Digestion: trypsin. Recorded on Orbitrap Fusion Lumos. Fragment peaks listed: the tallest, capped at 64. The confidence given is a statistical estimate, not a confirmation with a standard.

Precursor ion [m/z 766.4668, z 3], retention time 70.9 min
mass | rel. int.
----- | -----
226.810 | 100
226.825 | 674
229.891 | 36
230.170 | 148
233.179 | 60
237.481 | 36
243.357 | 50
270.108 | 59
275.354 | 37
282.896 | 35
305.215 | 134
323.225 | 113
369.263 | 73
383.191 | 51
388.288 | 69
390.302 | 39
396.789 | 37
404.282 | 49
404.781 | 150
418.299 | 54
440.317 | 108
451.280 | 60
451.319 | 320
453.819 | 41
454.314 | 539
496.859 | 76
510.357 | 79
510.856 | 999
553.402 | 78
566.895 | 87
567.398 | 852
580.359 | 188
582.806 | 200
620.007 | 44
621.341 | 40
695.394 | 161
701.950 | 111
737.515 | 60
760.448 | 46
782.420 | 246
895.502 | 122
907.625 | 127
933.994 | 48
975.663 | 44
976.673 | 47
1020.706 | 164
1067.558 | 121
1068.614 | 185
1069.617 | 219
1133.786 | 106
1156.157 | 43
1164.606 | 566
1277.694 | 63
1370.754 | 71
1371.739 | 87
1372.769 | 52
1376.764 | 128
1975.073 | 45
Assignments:
451.319: y1 +K[+304.2071]
580.359: y2 +E
695.394: y3 +D
782.420: y4 +S
895.502: y5 +L
1067.558: y7 +GD
1164.606: y8 +P
582.806: y8²⁺
1277.694: y9 +L
737.515: b1 +[+304.2071]-K[+304.2071]
369.263: b1²⁺
404.781: b2²⁺ +A
907.625: b3 +V
454.314: b3²⁺
1020.706: b4 +L
510.856: b4²⁺
1133.786: b5 +L
567.398: b5²⁺
701.950: b8²⁺ +PGD
1372.769: y10-H2O
270.108: PGD internal
383.191: LPGD internal
305.215: tag ion
Leading candidate: [+304.2071]-K[+304.2071]AVLLPGDLSDEK[+304.2071]
Confidence: almost certain
Modified residues: a TMTpro tag on the N-terminus, a TMTpro tag on K1 and a TMTpro tag on K13
Calculated monoisotopic mass: 2296.3824 Da
Precursor mass error: -1.7 ppm
Matched intensity: 64%
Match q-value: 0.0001
Residues whose order the peaks leave open: G7-D8